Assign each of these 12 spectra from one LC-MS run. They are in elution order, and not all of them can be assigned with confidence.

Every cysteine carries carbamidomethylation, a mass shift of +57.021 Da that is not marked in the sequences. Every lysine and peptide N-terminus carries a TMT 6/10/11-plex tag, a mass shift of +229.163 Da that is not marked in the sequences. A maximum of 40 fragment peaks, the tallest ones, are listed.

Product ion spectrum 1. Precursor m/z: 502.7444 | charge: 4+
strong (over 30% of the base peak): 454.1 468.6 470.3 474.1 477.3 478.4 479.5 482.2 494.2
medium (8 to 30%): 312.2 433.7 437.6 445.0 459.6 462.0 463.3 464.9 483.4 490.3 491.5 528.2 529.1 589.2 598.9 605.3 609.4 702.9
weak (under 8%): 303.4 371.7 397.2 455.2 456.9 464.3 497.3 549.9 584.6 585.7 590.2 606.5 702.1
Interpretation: TEEERT(ph)PNHDGGK [probable, 95%]
Matched intensity: 27%; Source protein: Neural cell adhesion molecule 1 (Ncam1, P13595); Location: 783-795; Residues whose order the peaks leave open: T1-E3, E4-T6, P7-N8, G11-K13
Explained peaks: {"371.7": "y5++", "474.1": "y10+++", "477.3": "y7++", "478.4": "precursor-H3PO4++++", "490.3": "y3", "528.2": "b6++ or b7-H3PO4++", "589.2": "b3", "590.2": "b3 M+1", "605.3": "y4", "606.5": "y4 M+1"}

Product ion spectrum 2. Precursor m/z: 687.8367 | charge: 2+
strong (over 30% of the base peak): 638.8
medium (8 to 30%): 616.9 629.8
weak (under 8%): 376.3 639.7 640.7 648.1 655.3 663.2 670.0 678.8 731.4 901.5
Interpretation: GGGGSGETS(ph)K [possible, 40%] / GGGGSGET(ph)SK [unlikely, 20%] / other [possible, 40%]
Same sequence; the site is what is uncertain.
Explained peaks, assuming the first: {"376.3": "y1", "638.8": "precursor-H3PO4++", "678.8": "precursor-H2O++", "731.4": "b7", "901.5": "b9-H3PO4"}

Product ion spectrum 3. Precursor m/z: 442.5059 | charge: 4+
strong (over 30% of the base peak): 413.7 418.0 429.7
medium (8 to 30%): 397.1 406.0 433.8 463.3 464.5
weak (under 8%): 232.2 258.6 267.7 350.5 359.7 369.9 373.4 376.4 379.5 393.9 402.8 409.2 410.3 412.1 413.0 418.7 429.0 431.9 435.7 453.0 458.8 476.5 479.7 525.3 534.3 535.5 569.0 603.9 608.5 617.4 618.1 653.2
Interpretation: T(ph)PPKSPSASK [possible, 50%] / TPPKS(ph)PSASK [possible, 45%]
Same sequence; the site is what is uncertain.
Source protein: Microtubule-associated protein tau (Mapt, P10637); Location: 523-532
Explained peaks, assuming the first: {"359.7": "y5++", "376.4": "y1", "418.0": "precursor-H3PO4++++", "463.3": "y2", "476.5": "b5-H3PO4++", "534.3": "y3", "617.4": "b7++"}

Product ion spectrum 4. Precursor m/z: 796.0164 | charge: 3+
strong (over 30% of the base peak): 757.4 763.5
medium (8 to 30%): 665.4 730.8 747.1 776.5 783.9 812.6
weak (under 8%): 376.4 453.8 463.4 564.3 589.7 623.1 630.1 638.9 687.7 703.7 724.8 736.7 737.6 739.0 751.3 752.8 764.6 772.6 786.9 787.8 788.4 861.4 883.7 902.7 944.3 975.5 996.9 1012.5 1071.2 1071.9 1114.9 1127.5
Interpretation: RTHS(ph)DAS(ph)DDEAFTTSK [possible, 60%] / RT(ph)HSDAS(ph)DDEAFTTSK [unlikely, 30%] / RT(ph)HS(ph)DASDDEAFTTSK [unlikely, 5%]
Same sequence; the site is what is uncertain.
Source protein: Rho GTPase-activating protein 5 (Arhgap5, P97393); Location: 1171-1186
Explained peaks, assuming the first: {"376.4": "y1", "453.8": "b5++", "463.4": "y2", "638.9": "b9-H3PO4++", "665.4": "y4", "739.0": "b11-H3PO4++", "763.5": "precursor-H3PO4+++", "812.6": "y5", "861.4": "b12++", "883.7": "y6"}

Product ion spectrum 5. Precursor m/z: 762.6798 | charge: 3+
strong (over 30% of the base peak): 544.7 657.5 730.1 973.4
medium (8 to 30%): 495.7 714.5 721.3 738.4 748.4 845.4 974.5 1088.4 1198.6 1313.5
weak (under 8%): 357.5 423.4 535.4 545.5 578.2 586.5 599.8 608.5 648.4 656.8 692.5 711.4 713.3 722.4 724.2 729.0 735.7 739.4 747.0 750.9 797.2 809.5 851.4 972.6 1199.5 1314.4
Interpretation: TAPSAGMQPQPSLCS(ph)SAMR [possible, 45%] / TAPSAGMQPQPS(ph)LCSSAMR [possible, 40%] / other [unlikely, 15%]
Same sequence; the site is what is uncertain.
Source protein: calcium/calmodulin-dependent protein kinase (Camk2g, A0A2I3BQP6); Location: 415-433
Explained peaks, assuming the first: {"495.7": "y9-H3PO4++", "544.7": "y9++", "657.5": "y11++", "714.5": "b6", "721.3": "y12++", "730.1": "precursor-H3PO4+++", "748.4": "b13++", "845.4": "b7", "973.4": "b8", "974.5": "b8 M+1", "1088.4": "y9", "1198.6": "b10", "1313.5": "y11", "1314.4": "y11 M+1"}

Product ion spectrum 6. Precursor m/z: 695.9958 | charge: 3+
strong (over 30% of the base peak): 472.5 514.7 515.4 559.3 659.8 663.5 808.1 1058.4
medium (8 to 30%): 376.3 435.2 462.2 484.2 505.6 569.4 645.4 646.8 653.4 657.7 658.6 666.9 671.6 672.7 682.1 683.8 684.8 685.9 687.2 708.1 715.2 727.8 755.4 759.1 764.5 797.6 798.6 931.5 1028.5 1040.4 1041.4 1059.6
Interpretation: ALS(ph)TDCTPSGDLSPLSR [possible, 60%] / ALST(ph)DCTPSGDLSPLSR [unlikely, 25%] / other [unlikely, 15%]
Same sequence; the site is what is uncertain.
Source protein: Arf-GAP with GTPase, ANK repeat and PH domain-containing protein 2 (Agap2, Q3UHD9); Location: 800-816
Explained peaks, assuming the first: {"472.5": "y4", "514.7": "y10++", "559.3": "y5", "569.4": "b8-H2O++", "645.4": "y12++", "663.5": "precursor-H3PO4+++", "708.1": "b11++", "755.4": "b12-H2O++", "759.1": "b13-H3PO4++", "764.5": "b12++", "797.6": "b5", "798.6": "b5 M+1", "808.1": "b13++", "931.5": "y9", "1028.5": "y10", "1058.4": "b7", "1059.6": "b7 M+1"}

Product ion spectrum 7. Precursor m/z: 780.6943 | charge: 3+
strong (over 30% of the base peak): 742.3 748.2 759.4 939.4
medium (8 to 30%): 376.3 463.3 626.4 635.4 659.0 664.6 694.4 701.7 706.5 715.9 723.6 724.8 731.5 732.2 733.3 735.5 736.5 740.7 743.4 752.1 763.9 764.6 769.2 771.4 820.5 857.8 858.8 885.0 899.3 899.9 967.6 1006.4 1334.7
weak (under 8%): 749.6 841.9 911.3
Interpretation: FAES(ph)LPSDEEGENYSK [possible, 60%] / FAESLPS(ph)DEEGENYSK [unlikely, 25%] / other [unlikely, 15%]
Same sequence; the site is what is uncertain.
Source protein: Proenkephalin-A (Penk, P22005); Location: 238-253
Explained peaks, assuming the first: {"376.3": "y1", "463.3": "y2", "626.4": "y3", "659.0": "b10-H3PO4++", "733.3": "y11-H2O++", "736.5": "b11++", "740.7": "y4", "742.3": "y11++", "748.2": "precursor-H3PO4+++", "752.1": "b12-H3PO4++", "759.4": "b5-H3PO4", "857.8": "b13++", "939.4": "b14++"}

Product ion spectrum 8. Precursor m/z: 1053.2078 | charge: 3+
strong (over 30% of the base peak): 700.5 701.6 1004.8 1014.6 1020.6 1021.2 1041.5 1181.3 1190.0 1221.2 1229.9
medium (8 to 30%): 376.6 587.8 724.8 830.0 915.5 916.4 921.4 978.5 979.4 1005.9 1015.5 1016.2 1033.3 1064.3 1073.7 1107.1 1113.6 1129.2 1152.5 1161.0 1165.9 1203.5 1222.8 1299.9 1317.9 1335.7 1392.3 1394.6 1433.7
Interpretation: KYSSCS(ph)TIFLDDSTVSQPNLK [unlikely, 20%] / KYSSCST(ph)IFLDDSTVSQPNLK [unlikely, 15%] / KYSS(ph)CSTIFLDDSTVSQPNLK [unlikely, 15%] / KYS(ph)SCSTIFLDDSTVSQPNLK [unlikely, 15%] / other [unlikely, 35%]
Same sequence; the site is what is uncertain.
Explained peaks, assuming the first: {"700.5": "y4", "701.6": "y4 M+1", "915.5": "y6", "916.4": "y6 M+1", "921.4": "b11++", "978.5": "b12++", "1014.6": "y7", "1015.5": "y7 M+1", "1020.6": "precursor-H3PO4+++", "1161.0": "y18++", "1165.9": "b16++", "1229.9": "b17++", "1317.9": "y10"}

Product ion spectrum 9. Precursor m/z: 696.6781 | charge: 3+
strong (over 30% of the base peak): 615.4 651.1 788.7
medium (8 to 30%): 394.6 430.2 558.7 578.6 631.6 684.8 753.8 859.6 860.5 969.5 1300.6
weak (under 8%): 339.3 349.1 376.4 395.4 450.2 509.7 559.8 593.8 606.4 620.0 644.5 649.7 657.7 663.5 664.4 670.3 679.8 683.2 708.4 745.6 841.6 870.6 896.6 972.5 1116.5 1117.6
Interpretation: S(ph)QEVTDFLAPLQTSSR [possible, 50%] / SQEVT(ph)DFLAPLQTSSR [possible, 45%]
Same sequence; the site is what is uncertain.
Source protein: Protein piccolo (Pclo, Q9QYX7); Location: 4016-4031
Explained peaks, assuming the first: {"349.1": "y3", "394.6": "y7++", "430.2": "y8++", "450.2": "y4", "558.7": "b7++", "578.6": "y5", "606.4": "b8-H2O++", "615.4": "b8++", "651.1": "b9++", "788.7": "y7", "841.6": "y8-H2O", "859.6": "y8", "860.5": "y8 M+1", "870.6": "b13++", "969.5": "b6", "972.5": "y9", "1116.5": "b7", "1117.6": "b7 M+1", "1300.6": "b9"}

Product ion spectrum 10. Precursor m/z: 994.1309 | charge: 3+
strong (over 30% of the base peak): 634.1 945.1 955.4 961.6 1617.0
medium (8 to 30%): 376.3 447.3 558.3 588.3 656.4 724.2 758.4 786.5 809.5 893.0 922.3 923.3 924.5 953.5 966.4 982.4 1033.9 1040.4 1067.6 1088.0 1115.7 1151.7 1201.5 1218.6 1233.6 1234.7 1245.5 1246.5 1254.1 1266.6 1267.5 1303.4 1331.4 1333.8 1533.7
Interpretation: MQVPTAEEMSSLT(ph)PESS(ph)PELAK [possible, 50%] / MQVPTAEEMSS(ph)LTPESS(ph)PELAK [unlikely, 30%] / MQVPTAEEMS(ph)SLTPESS(ph)PELAK [unlikely, 10%]
Same sequence; the site is what is uncertain.
Source protein: Serine/threonine-protein kinase BRSK1 (Brsk1, Q5RJI5); Location: 571-592
Explained peaks, assuming the first: {"376.3": "y1", "447.3": "y2", "558.3": "b8++", "588.3": "b3", "634.1": "y9++", "758.4": "b12-H2O++ or a5", "786.5": "y5 or b5", "922.3": "b15-H3PO4++", "924.5": "y14-H2O++", "953.5": "y6", "961.6": "precursor-H3PO4+++", "1040.4": "y7", "1218.6": "b20-H3PO4++ or a9", "1246.5": "b9 or y20++", "1254.1": "b21-H3PO4++", "1266.6": "y9", "1267.5": "b20++", "1303.4": "b21++", "1333.8": "b10", "1533.7": "b12"}

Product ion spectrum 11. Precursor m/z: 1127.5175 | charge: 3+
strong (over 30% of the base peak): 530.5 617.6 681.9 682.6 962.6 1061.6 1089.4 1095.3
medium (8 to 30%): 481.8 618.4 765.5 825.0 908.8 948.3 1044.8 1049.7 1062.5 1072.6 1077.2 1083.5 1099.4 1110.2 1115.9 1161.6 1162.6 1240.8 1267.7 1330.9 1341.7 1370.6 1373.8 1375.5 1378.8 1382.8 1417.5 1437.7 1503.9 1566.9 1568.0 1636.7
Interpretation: GYSYFTGSS(ph)PPLS(ph)PSTPSESPTFSPGK [unlikely, 25%] / GYSYFTGSS(ph)PPLSPST(ph)PSESPTFSPGK [unlikely, 10%] / GYSYFTGSS(ph)PPLSPS(ph)TPSESPTFSPGK [unlikely, 10%] / GYSYFTGS(ph)SPPLS(ph)PSTPSESPTFSPGK [unlikely, 10%] / other [possible, 45%]
Same sequence; the site is what is uncertain.
Explained peaks, assuming the first: {"481.8": "y7++", "530.5": "y3", "617.6": "y4", "618.4": "y4 M+1", "681.9": "y11++", "962.6": "y7", "1049.7": "y8", "1061.6": "y18++", "1095.3": "precursor-H3PO4+++", "1267.7": "y22++", "1373.8": "b23-H2O++ or y24-H3PO4++", "1382.8": "b23++", "1417.5": "y25-H3PO4++ or b24-H2O++", "1566.9": "b12", "1568.0": "b12 M+1"}

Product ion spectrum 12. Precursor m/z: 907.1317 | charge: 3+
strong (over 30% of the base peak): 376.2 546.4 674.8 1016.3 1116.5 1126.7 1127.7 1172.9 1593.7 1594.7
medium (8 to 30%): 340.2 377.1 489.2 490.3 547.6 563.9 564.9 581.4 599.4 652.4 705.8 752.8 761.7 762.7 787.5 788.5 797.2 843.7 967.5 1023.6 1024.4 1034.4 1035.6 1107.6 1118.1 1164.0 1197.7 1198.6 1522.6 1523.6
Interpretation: AS(ph)TFCGTPDYIAPEILQGLK [possible, 50%] / AST(ph)FCGTPDYIAPEILQGLK [unlikely, 30%] / ASTFCGT(ph)PDYIAPEILQGLK [unlikely, 10%]
Same sequence; the site is what is uncertain.
Source protein: Protein kinase C delta type (Prkcd, P28867); Location: 503-522
Explained peaks, assuming the first: {"376.2": "y1", "377.1": "y1 M+1", "489.2": "y2", "546.4": "y3", "547.6": "y3 M+1", "563.9": "y8++", "599.4": "y9++", "752.8": "b11-H2O++", "761.7": "b11++", "787.5": "y5", "788.5": "b12-H2O++", "797.2": "b12++ or b13-H3PO4++", "843.7": "y13++", "1016.3": "b7-H2O", "1023.6": "b16++", "1034.4": "b7", "1116.5": "b18++", "1126.7": "y8", "1127.7": "y8 M+1", "1172.9": "b19++", "1197.7": "y9", "1198.6": "y9 M+1", "1522.6": "b11", "1523.6": "b11 M+1", "1593.7": "b12", "1594.7": "b12 M+1"}

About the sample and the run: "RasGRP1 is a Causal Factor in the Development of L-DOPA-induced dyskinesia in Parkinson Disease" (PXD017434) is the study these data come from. Taxon: Mus musculus. Striatum lysed in RIPA, acetone precipitated, reduced/alkylated, trypsin digested, TMT labelled and pooled; phosphopeptides enriched with Fe-NTA; nanoLC on PepMap C18 (240 min gradient), Orbitrap Fusion SPS-MS3. Recorded for this sample: material: striatum; treatment: L-DOPA; extract: phosphopeptide enrichment (Fe-NTA). The protease used was trypsin. Fragmentation by CID; spectra measured on Orbitrap Fusion. Fragment tolerance: 0.5 m/z.